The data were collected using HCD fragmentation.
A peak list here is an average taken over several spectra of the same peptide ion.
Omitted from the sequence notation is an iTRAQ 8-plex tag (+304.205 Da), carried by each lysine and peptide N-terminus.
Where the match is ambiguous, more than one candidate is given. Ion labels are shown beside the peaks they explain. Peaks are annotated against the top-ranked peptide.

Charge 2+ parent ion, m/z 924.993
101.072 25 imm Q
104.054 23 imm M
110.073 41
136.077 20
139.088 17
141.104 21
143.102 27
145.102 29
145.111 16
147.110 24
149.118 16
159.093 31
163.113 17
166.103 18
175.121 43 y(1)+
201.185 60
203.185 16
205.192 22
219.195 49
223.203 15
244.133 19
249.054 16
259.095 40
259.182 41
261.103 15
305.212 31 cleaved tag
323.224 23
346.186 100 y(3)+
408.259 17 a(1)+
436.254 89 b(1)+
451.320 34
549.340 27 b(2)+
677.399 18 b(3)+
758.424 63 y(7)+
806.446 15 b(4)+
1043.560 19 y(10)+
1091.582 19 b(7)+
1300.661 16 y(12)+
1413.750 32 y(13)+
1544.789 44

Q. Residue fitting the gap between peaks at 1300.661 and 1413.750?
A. A difference of 113.089 is observed; it matches leucine or isoleucine (L/I), residue mass 113.084.

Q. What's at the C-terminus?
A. Arginine, i.e. R.

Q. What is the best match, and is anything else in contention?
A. MLQEAVDALLDNGR (confidence 99%)

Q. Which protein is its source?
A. DNA-directed RNA polymerase subunit beta' (rpoC, P0A8T7), residues 298 to 311.